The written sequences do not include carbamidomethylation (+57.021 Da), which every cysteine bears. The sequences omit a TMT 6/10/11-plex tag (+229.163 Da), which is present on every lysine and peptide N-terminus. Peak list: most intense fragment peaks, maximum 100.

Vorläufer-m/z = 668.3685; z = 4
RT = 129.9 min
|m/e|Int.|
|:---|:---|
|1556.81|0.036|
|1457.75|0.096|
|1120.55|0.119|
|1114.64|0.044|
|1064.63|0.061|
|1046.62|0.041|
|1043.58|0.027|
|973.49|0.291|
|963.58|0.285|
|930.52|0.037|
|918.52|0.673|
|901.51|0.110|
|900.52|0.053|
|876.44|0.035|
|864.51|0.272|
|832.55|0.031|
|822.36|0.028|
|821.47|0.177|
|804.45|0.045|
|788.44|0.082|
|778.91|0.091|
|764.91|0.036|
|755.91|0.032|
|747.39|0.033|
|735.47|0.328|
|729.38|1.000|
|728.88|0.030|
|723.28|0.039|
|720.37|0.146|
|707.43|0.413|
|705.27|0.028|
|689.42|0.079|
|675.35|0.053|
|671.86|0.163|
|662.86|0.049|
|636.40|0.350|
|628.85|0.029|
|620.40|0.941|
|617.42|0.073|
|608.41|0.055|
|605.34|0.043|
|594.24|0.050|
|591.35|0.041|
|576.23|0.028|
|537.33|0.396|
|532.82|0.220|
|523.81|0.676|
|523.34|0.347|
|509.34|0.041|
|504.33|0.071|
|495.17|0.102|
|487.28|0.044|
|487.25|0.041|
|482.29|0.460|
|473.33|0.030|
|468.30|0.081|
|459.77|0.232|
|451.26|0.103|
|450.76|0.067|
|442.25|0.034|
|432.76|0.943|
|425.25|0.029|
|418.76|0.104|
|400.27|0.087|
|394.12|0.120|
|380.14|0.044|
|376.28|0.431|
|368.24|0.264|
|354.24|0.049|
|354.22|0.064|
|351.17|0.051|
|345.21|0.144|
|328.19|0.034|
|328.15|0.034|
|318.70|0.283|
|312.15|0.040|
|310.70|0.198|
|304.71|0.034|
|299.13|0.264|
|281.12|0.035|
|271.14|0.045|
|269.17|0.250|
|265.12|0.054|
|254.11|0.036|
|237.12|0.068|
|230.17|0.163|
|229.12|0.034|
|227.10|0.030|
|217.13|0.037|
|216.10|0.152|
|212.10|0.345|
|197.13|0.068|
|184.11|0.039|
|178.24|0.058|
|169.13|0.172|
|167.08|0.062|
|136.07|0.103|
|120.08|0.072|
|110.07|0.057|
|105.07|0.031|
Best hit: GLHVVEVTYDDVPVPNSPFK
Match confidence: confident
PTMs: only the fixed ones
Theoretical neutral mass: 2669.4470 Da
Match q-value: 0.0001
Source protein: Calponin-homology (CH) domain-containing protein (FLNB, A0ABI7YC43)
Protein positions: 1300-1319
Taxon: Felis catus
Measured neutral mass: 2669.445 Da
Peak identities:
| m/z | ion |
|---|---|
| 729.38 | b11++ |
| 432.76 | b6++ |
| 620.40 | y3 |
| 523.81 | b8-H2O++ |
| 918.52 | y6 |
| 482.29 | b7++ |
| 376.28 | y1 |
| 707.43 | y4 |
| 537.33 | b3 |
| 636.40 | b4 |
| 523.34 | y2 |
| 212.10 | internal PN |
| 735.47 | b5 |
| 963.58 | b7 |
| 318.70 | b4++ |
| 864.51 | b6 |
| 368.24 | b5++ |
| 299.13 | internal PNS |
| 269.17 | b3++ |
| 459.77 | y6++ |
| 532.82 | b8++ |
| 310.70 | y3++ |
| 821.47 | y5 |
| 169.13 | internal VP-CO |
| 230.17 | tag ion |
| 671.86 | b10++ |
| 720.37 | b11-H2O++ |
| 345.21 | y4-H2O++ |
| 394.12 | internal YDD |
| 136.07 | imm. Y |
| 495.17 | internal TYDD |
| 1457.75 | b11 |
| 778.91 | b12++ |
| 400.27 | b2 |
| 689.42 | y4-H2O |
| 120.08 | imm. F |
| 237.12 | internal TY-CO |
| 197.13 | internal VP |
| 450.76 | y6-H2O++ |
| 354.22 | y4++ |
| 1064.63 | b8 |
| 110.07 | imm. H |
| 608.41 | a4 |
| 265.12 | internal TY |
| 900.52 | y6-H2O |
| 662.86 | b10-H2O++ |
| 804.45 | y5-NH3 |
| 380.14 | internal TYD |
| 1114.64 | y8 |
| 605.34 | b9-H2O++ |
| 1046.62 | b8-H2O |
| 509.34 | a3 |
| 312.15 | internal DVP |
| 184.11 | internal PN-CO |
| 1556.81 | b12 |
| 281.12 | internal PNS-H2O |
| 229.12 | internal VE |
| 328.19 | internal VVE |

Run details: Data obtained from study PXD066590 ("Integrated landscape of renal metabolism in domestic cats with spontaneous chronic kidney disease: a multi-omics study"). Sample source (organism): Felis catus. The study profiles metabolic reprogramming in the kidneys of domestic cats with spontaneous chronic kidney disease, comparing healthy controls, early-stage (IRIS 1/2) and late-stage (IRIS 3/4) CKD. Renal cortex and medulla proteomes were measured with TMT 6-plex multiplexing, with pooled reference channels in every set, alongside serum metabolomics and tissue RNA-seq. Sample details: material: kidney medulla. Cleaved with trypsin. The mass spectrometer used for acquisition was Orbitrap Fusion Lumos.